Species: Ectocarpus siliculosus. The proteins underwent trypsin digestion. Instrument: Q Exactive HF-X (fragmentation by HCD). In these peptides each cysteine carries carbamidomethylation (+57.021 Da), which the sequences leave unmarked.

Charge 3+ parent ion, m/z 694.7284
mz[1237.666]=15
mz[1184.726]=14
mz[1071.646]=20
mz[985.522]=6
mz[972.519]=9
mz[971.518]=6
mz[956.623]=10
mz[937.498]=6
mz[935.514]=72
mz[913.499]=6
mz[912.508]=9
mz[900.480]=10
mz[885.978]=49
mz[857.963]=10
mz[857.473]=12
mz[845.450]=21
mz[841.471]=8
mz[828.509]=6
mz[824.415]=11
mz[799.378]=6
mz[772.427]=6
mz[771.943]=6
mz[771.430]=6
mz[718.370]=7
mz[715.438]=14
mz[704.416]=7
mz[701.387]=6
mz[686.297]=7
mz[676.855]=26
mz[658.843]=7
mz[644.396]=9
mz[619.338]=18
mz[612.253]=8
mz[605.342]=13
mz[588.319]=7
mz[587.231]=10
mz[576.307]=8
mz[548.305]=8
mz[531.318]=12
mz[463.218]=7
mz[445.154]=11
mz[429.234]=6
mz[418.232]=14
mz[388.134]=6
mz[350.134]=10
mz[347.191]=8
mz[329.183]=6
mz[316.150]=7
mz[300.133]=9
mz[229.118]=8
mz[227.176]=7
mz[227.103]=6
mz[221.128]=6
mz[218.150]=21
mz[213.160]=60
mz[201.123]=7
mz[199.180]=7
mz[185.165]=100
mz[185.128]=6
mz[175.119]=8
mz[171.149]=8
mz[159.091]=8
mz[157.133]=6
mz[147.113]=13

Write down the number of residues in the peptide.
It contains 20 residues.

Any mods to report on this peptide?
No reportable modification.

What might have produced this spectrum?
IVVGGDEDLIDKLALLAEAK
Certainty: 99%

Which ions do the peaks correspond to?
mz,ion
147.113,y1
157.133,LA-28 internal
185.128,LA internal
185.165,a2
199.180,LI-28 internal
201.123,y2-17
213.160,b2
218.150,y2
227.176,LI internal
229.118,DL internal
329.183,y3-18
347.191,y3
418.232,y4
531.318,y5
644.396,y6
715.438,y7
771.430,y14^2+
828.509,y8
857.473,y16^2+
885.978,y17^2+
935.514,y18^2+
956.623,y9
1071.646,y10
1184.726,y11

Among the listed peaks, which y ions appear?
y1, y2, y3, y4, y5, y6, y7, y8, y9, y10, y11, y14, y16, y17 and y18.

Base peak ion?
The peak at m/z 185.165 is a2: the first 2 residues (IV), charge 1+, minus CO.

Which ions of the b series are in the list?
b2.